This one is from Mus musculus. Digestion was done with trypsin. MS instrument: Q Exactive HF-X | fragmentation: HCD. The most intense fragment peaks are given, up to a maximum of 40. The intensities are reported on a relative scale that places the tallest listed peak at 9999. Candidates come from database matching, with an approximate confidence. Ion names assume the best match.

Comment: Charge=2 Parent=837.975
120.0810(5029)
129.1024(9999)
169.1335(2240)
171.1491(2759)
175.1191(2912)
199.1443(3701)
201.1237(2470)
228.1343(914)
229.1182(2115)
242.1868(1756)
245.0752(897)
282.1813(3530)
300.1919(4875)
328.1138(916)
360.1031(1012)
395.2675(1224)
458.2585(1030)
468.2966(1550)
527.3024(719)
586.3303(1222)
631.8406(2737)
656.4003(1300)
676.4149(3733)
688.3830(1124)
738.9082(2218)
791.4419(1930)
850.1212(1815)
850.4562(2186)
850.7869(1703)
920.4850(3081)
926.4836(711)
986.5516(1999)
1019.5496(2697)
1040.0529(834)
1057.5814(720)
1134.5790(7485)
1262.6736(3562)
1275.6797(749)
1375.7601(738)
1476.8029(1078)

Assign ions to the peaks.
y10 (1134.5790), imm. F (120.0810), b3 (300.1919), y6 (676.4149), b2 (199.1443), y11 (1262.6736), b3-H2O (282.1813), y8 (920.4850), y1 (175.1191), a2 (171.1491), y11++ (631.8406), y9 (1019.5496), internal VT (201.1237), y13++ (738.9082), internal VE (229.1182), y7 (791.4419), internal LK (242.1868), b6 (656.4003), b4-H2O (395.2675), y12++ (688.3830), y13 (1476.8029), internal TLKD (458.2585), internal ED (245.0752), y12 (1375.7601)

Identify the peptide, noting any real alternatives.
VVTLKDVEDGAFLLR (secure)

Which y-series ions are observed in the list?
y1, y6, y7, y8, y9, y10, y11, y12 and y13.